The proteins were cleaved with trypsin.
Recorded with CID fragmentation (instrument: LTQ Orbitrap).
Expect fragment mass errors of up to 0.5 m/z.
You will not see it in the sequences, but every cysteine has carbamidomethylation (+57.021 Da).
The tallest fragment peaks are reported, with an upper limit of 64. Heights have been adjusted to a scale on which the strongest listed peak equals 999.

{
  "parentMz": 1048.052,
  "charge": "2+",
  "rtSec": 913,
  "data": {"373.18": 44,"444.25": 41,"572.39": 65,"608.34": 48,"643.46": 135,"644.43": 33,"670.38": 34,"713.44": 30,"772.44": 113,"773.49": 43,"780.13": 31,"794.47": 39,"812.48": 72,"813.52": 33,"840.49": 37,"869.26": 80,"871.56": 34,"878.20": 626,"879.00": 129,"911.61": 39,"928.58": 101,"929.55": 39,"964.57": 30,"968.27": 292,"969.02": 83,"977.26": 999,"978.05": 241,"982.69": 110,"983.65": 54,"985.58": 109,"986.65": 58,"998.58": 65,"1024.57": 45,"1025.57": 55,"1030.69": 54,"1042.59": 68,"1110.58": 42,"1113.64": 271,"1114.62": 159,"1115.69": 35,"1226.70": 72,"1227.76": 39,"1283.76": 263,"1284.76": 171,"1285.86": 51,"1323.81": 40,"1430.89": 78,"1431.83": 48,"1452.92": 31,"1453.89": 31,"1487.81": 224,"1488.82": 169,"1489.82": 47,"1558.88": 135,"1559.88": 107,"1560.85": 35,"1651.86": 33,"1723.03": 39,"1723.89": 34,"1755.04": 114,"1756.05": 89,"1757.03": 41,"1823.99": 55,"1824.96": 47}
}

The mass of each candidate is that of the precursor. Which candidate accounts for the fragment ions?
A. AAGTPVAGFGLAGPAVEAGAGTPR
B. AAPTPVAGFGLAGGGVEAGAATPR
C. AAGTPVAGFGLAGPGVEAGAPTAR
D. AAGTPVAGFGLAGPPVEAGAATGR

Candidate B. Count the b and y ions that match: 8 for A, 29 for B, 11 for C and 5 for D.

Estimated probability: 99%
Annotated peaks: 373.18: y3, 444.25: y4, 572.39: y6, 608.34: b7, 643.46: y7, 644.43: y7+i, 772.44: y8, 773.49: y8+i, 780.13: y18^2, 794.47: b9-H2O, 812.48: b9, 813.52: b9+i, 871.56: y9, 878.20: y20^2, 911.61: y10-NH3, 928.58: y10, 929.55: y10+i, 964.57: b11-H2O, 968.27: y22-H2O^2, 977.26: y22^2, 982.69: b11, 983.65: b11+i, 985.58: y11, 986.65: y11+i, 1024.57: y12-H2O, 1042.59: y12, 1110.58: b13, 1113.64: y13, 1114.62: y13+i, 1226.70: y14, 1227.76: y14+i, 1283.76: y15, 1284.76: y15+i, 1323.81: b16, 1430.89: y16, 1431.83: y16+i, 1452.92: b17, 1453.89: b17+i, 1487.81: y17, 1488.82: y17+i, 1558.88: y18, 1559.88: y18+i, 1651.86: b20, 1723.03: b21, 1723.89: b21+i, 1755.04: y20, 1756.05: y20+i, 1823.99: b22, 1824.96: b22+i